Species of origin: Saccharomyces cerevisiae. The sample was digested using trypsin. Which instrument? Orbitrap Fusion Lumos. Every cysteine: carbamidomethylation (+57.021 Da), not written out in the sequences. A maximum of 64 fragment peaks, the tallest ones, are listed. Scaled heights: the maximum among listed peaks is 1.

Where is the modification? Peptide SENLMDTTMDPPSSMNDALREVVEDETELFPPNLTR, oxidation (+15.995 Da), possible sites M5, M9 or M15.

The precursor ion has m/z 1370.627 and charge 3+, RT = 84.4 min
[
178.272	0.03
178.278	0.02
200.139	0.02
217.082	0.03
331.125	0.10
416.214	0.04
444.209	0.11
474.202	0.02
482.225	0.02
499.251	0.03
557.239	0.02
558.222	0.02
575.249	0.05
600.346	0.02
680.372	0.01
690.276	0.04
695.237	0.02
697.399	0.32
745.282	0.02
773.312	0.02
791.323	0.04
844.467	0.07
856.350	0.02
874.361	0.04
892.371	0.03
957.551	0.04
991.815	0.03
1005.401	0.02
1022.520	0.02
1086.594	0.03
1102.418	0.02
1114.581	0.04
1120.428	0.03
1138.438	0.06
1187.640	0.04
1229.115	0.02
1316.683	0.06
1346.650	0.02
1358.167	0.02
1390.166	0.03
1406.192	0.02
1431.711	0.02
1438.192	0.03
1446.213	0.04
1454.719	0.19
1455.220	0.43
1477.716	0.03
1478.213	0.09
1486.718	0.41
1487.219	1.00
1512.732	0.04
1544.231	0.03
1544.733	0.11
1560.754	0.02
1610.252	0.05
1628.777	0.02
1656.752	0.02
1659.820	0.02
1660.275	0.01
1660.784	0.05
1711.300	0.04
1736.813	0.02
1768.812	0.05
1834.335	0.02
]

Ion evidence (b10 at 1138.438, y26(2+) at 1486.718 and y27(2+) at 1544.231) fits M15, not M9. M15, not M5, is consistent with b5 at 575.249, b10 at 1138.438 and y26(2+) at 1486.718. The modified site is M15, giving SENLMDTTMDPPSSM[Oxidation]NDALREVVEDETELFPPNLTR.

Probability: 0.99
Ion assignments: 217.082: b2, 331.125: b3, 416.214: a4, 444.209: b4, 474.202: int(NLMD), 557.239: b5-H2O, 558.222: b5-NH3, 575.249: b5, 600.346: y5, 680.372: y6-NH3, 690.276: b6, 697.399: y6, 773.312: b7-H2O, 791.323: b7, 844.467: y7, 874.361: b8-H2O, 892.371: b8, 957.551: y8, 1005.401: b9-H2O, 1022.520: y17(2+), 1086.594: y9, 1114.581: y19(2+), 1120.428: b10-H2O, 1138.438: b10, 1187.640: y10, 1229.115: y21(2+), 1316.683: y11, 1406.192: y25-CH4SO(2+), 1431.711: y12, 1438.192: y25(2+), 1454.719: y26-CH4SO(2+), 1455.220: y26-CH4SO(2+)+i, 1477.716: y26-H2O(2+), 1478.213: y26-NH3(2+), 1486.718: y26(2+), 1487.219: y26(2+)+i, 1544.231: y27(2+), 1544.733: y27(2+)+i, 1560.754: y13, 1659.820: y14, 1660.275: y29(2+), 1660.784: y29(2+)+i